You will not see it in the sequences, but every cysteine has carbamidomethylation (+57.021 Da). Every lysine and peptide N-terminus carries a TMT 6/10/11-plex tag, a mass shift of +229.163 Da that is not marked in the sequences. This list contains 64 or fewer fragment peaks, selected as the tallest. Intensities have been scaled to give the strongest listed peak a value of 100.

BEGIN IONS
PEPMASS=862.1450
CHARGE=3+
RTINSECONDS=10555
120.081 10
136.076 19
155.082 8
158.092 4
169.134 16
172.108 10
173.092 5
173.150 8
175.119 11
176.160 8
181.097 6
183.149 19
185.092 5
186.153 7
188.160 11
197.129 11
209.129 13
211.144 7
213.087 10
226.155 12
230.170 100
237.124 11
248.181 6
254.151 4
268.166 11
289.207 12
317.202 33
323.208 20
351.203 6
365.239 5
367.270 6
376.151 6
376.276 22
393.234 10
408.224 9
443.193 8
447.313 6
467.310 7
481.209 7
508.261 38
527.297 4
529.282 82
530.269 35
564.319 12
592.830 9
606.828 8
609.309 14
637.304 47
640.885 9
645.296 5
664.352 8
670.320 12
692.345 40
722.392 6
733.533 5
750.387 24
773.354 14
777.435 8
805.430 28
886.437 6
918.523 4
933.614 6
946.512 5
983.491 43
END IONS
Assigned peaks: 230.170 tag ion, 637.304 b3, 508.261 b2, 750.387 b4, 376.276 y1, 136.076 imm Y, 609.309 a3, 268.166 int(PVA), 393.234 b1, 120.081 imm F, 640.885 y7^2, 467.310 y4^2, 722.392 a4, 933.614 y4, 367.270 y2^2, 733.533 y2, 946.512 b6, 365.239 a1
Leading candidate: YDEIPVATADFAEAEKK
Probability: 99%
Close rivals: nothing close
Modified residues: only the fixed ones; Chemical formula: C109[13C]12H189N22[15N]3O36; Precursor mass error: +3.5 ppm; Intensity explained: 36%; Bonds covered: 9 of 16; Source protein: Uncharacterized protein (EMIHUDRAFT_449195, R1F8V2); Position in protein: 45-61; Neutral mass: 2583.413 Da; Peptide ends: one end was not made by the enzyme

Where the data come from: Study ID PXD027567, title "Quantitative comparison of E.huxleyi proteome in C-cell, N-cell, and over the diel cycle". organism=Emiliania huxleyi. Digestion enzyme: trypsin. The measurements used Q Exactive HF as the mass spectrometer and HCD for fragmentation.